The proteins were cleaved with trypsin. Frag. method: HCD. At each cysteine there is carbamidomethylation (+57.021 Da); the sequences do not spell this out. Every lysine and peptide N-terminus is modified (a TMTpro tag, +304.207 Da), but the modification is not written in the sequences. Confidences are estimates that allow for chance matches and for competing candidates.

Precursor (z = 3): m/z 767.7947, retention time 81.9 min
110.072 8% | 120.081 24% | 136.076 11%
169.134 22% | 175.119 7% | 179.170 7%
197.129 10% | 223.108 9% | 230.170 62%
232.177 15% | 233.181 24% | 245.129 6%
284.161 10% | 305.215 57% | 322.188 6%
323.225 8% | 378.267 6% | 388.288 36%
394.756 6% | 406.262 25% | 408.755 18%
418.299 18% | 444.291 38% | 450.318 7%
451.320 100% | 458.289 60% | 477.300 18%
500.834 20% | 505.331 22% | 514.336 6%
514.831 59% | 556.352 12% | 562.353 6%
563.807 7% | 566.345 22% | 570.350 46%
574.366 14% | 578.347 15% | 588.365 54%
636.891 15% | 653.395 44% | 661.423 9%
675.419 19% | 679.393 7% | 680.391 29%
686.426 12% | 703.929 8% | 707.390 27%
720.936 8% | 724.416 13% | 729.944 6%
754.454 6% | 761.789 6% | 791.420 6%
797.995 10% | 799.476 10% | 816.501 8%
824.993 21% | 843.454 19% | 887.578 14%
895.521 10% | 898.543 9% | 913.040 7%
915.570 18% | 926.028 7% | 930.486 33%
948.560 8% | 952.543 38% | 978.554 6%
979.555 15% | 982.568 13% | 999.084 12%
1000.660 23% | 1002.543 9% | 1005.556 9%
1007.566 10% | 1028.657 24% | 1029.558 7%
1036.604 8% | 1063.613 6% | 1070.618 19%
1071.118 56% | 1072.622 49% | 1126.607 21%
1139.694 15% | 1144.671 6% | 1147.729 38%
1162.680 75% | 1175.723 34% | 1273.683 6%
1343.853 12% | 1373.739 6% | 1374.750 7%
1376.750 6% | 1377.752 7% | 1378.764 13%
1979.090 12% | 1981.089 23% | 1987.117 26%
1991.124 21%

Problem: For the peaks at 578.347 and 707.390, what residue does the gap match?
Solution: It works out to 129.043, which fits glutamate (E) (residue mass 129.043).

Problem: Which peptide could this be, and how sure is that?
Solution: TATEKPLGELW[Oxidation]K [fairly confident, 90%]

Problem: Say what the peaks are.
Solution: y1 +K at 451.320, y2 +W[Oxidation] at 653.395, y4 +EL at 895.521, y5 +G at 952.543, y7 +PL at 1162.680, y8++ +K at 797.995, y10++ +TE at 913.040, y11++ +A at 948.560, b1 +T at 406.262, b2 +A at 477.300, b3 +T at 578.347, b4 +E at 707.390, b5 +K at 1139.694, b5++ at 570.350, b7++ +PL at 675.419, b8++ +G at 703.929, b10++ +EL at 824.993, b11++ +W[Oxidation] at 926.028, y7-H2O at 1144.671, a1 at 378.267, a4 at 679.393, p-H2O+++ at 761.789, cleaved tag at 305.215

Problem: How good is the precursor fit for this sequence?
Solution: Error +2.6 ppm vs. calculated m/z 767.7927.

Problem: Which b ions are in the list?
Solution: b1, b2, b3, b4, b5, b7, b8, b10 and b11.

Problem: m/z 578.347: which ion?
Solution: What appears at m/z 578.347 is b3, namely the first 3 residues (TAT), charge 1+.